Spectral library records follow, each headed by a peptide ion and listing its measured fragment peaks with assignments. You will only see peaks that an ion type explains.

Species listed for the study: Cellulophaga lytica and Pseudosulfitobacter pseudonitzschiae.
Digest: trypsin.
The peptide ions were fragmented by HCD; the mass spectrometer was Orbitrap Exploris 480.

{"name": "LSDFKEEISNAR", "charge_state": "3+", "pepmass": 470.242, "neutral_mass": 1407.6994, "peak_mz": [120.081,173.129,175.119,201.123,203.067,240.135,246.156,258.145,276.171,350.134,360.199,405.214,447.231,465.236,473.752,520.244,547.286,560.316,604.799,639.313,648.315,671.353,689.358,720.361,800.387,818.400,849.401,946.498], "I": [24,26,10,15,3,3,4,5,16,3,10,5,57,5,38,4,39,29,24,10,71,3,51,4,10,100,10,16], "annotation": ["immonium F","a2","y1","b2","internal-SD","internal-KE-18","y2","internal-KE","internal-FK","internal-SDF","y3","internal-FKE","y4","y8-17(2+)","y8(2+)","internal-DFKE","y9(2+)","y5","y10(2+)","y11-18(2+)","y11(2+)","y6-18","y6","b6","y7-18","y7","b7","y8"]}
Conf.: 0.99

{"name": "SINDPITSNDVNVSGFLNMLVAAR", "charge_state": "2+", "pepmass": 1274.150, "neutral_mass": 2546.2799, "peak_mz": [173.130,175.119,201.125,317.195,416.263,430.195,509.235,510.223,529.348,640.327,660.374,887.528,1034.598,1059.546,1091.607,1178.642,1277.693,1391.757,1490.805,1806.889,1907.959], "I": [23,17,15,47,26,39,20,14,29,28,14,23,18,39,42,100,23,66,23,25,25], "annotation": ["a2","y1","b2","y3","y4","b4","b5-18","b5-17","y5","b6","y6","y8","y9","y20(2+)","y10","y11","y12","y13","y14","y17","y18"]}
Conf.: 0.99

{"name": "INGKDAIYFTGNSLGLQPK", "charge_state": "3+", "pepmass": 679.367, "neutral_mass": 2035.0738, "peak_mz": [101.071,120.081,129.102,136.076,147.113,172.072,221.129,226.120,228.134,244.166,249.124,283.143,311.139,354.216,355.202,372.230,542.331,599.315,655.420,673.692,691.341,695.375,712.402,742.445,856.494,858.435,875.463,896.483,913.511,997.526,1014.557,1022.526,1161.620], "I": [10,100,31,81,13,16,10,26,11,70,10,16,8,14,21,14,79,31,34,13,9,8,49,29,29,13,57,29,78,17,47,19,18], "annotation": ["immonium Q","immonium F","y1-18","immonium Y","y1","internal-NG","internal-FT-28","internal-QP","b2","y2","internal-FT","internal-YF-28","internal-YF","y3-18","y3-17","y3","y5","b6","y6","precursor-17(3+)","b13(2+)","b7-17","b7","y7","y8","b8-17","b8","y9-17","y9","y10-17","y10","b9","y11"]}
Conf.: 0.99